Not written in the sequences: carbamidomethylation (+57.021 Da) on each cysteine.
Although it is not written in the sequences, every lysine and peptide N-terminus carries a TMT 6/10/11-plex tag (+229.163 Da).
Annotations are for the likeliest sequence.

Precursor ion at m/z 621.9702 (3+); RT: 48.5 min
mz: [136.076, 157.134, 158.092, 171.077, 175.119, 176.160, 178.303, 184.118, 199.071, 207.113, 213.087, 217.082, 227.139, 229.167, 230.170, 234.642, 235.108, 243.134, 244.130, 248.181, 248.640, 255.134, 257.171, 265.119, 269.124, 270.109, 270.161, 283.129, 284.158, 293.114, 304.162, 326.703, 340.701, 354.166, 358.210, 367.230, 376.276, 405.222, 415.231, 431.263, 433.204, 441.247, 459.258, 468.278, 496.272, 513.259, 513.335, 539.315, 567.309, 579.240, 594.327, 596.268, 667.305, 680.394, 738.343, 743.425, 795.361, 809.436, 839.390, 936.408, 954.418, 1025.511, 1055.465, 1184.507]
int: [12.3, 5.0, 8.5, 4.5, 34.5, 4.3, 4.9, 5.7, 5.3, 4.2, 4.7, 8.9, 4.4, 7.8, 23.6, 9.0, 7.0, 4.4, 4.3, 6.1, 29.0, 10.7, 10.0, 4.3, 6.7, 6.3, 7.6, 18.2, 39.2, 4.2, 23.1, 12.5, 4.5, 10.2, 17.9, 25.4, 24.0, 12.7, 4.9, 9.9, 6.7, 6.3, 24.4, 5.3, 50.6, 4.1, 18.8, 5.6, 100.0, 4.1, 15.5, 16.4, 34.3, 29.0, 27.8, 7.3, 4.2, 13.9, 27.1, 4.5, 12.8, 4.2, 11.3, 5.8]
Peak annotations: 175.12: y1, 304.16: y2, 433.20: y3, 596.27: y4, 667.31: y5, 738.34: y6, 839.39: y7, 954.42: y8, 1055.47: y9, 1184.51: y10, 367.23: b1, 184.12: b1²⁺, 496.27: b2, 248.64: b2²⁺, 567.31: b3, 284.16: b3²⁺, 680.39: b4, 340.70: b4²⁺, 809.44: b5, 405.22: b5²⁺, 1025.51: b7, 513.26: b7²⁺, 158.09: y1-NH3, 579.24: y4-NH3, 936.41: y8-H2O, 468.28: a2, 539.32: a3, 199.07: int(TD-H2O), 207.11: int(AY-CO), 217.08: int(TD), 235.11: int(AY), 243.13: int(IE), 244.13: int(TAA), 265.12: int(YE-CO), 293.11: int(YE), 136.08: immonium Y, 230.17: whole tag
Interpretation: HEAIETDTAAYEER
ID confidence: very high, 99%
Alternative assignments: none
Elemental formula: C76[13C]4H123N20[15N]O30; Mass error: +2.1 ppm; Matched intensity: 70%; Backbone bonds with an ion: 13 of 13; Protein match: Spectrin beta chain, erythrocytic (Sptb, P15508); Position in protein: 456-469; Protein's organism: Mus musculus; Stretches of unproven order: none

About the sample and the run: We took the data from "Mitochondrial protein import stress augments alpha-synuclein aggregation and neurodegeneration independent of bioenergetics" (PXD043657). Species: Mus musculus. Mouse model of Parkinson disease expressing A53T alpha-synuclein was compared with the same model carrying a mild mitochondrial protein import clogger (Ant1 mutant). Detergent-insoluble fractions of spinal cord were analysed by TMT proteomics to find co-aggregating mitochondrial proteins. Sample details: material: spinal cord, Triton X-100 insoluble fraction; extract: 0.5% Triton X-100 insoluble fraction. Digestion enzyme: trypsin. The instrument used was Orbitrap Fusion Lumos.